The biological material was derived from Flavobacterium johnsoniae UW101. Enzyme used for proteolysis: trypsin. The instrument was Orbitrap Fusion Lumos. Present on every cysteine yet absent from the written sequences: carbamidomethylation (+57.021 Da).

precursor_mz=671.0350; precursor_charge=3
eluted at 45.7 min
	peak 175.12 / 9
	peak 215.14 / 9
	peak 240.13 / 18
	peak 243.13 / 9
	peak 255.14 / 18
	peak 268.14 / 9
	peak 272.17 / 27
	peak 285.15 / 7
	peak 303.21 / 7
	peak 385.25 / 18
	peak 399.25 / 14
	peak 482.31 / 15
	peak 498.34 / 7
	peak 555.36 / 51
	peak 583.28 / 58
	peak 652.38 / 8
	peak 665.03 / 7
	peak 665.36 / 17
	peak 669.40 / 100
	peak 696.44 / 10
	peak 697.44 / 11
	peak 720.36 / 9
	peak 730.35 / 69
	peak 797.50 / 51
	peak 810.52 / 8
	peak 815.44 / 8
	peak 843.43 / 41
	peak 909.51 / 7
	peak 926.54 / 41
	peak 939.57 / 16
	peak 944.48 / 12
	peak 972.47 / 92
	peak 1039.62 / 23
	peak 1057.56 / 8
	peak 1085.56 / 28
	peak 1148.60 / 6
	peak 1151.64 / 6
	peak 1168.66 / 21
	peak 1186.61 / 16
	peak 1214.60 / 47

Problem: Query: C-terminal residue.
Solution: It is arginine (R).

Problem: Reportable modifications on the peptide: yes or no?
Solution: Yes. On the peptide: cyclisation to pyroglutamate on the N-terminus.

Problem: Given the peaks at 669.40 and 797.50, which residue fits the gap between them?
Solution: The distance between the peaks is 128.10, which fits the residue mass of lysine (K), 128.09.

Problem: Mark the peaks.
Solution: 175.12 y1 +R | 272.17 y2 +P | 385.25 y3 +I | 498.34 y4 +I | 555.36 y5 +G | 669.40 y6 +N | 797.50 y7 +K | 399.25 y7^2 | 926.54 y8 +E | 1039.62 y9 +L | 1168.66 y10 +E | 268.14 b2 +(-17.03)-QR | 583.28 b5 +VTD | 730.35 b6 +F | 843.43 b7 +I | 972.47 b8 +E | 1085.56 b9 +L | 1214.60 b10 +E | 255.14 y2-NH3 | 652.38 y6-NH3 | 909.51 y8-NH3 | 1151.64 y10-NH3 | 720.36 b12-NH3^2 | 815.44 a7 | 944.48 a8 | 1057.56 a9 | 1186.61 a10 | 665.03 parent-H2O^3 | 665.36 parent-NH3^3 | 215.14 int(IE-CO) | 243.13 int(IE) | 285.15 int(NGI)

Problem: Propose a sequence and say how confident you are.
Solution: (-17.03)-QRVTDFIELEKNGIIPR (99%)

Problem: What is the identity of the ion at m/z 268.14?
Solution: The ion observed at m/z 268.14 is b2. It represents the first 2 residues (QR), charge 1+.

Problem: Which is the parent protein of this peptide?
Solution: Outer membrane efflux protein (Fjoh_4902, A5FA64), residues 171 to 187.

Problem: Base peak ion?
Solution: At m/z 669.40 the ion is y6, which denotes the last 6 residues (NGIIPR), charge 1+.

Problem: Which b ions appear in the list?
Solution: b2, b5, b6, b7, b8, b9 and b10.